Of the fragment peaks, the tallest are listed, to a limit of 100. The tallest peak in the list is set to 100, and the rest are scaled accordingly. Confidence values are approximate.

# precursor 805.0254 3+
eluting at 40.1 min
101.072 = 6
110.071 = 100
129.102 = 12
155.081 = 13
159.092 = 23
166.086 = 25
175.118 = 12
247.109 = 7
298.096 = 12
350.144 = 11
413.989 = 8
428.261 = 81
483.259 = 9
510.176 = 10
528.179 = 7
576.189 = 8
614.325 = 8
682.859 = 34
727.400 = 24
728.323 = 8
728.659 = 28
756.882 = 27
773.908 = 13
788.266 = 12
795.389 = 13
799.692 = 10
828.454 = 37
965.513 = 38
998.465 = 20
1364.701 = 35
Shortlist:
  ETHC[Carbamidomethyl]YDPGSNTWHTLADGPVR (90%)
PTMs: carbamidomethylation on C4; Molecular formula: C103H149N31O35S; Theoretical neutral mass: 2412.0553 Da; Precursor error: -0.4 ppm; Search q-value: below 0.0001; Protein match: Kelch-like protein 22 (KLHL22, Q53GT1); Location: 462-482; Neutral mass: 2412.054 Da
Assigned peaks:
  110.071 imm. H
  155.081 PG internal
  159.092 imm. W
  175.118 y1
  298.096 HC[Carbamidomethyl] internal
  350.144 b3-H2O
  428.261 y4
  483.259 y9²⁺
  510.176 b4-H2O
  528.179 b4
  576.189 HC[Carbamidomethyl]YD internal
  614.325 y6
  727.400 y7
  728.323 y19³⁺
  788.266 b6-H2O
  795.389 y15-H2O²⁺
  828.454 y8
  965.513 y9

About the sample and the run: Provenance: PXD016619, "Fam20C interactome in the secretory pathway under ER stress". The sample material stems from Homo sapiens. Recorded for this sample: strain: HepG2; material: cells; genotype: FLAG-tagged Fam20C overexpression; extract: anti-FLAG immunoprecipitation, in-gel digest. The peptides result from digestion with trypsin. Data were collected with HCD fragmentation on Q Exactive.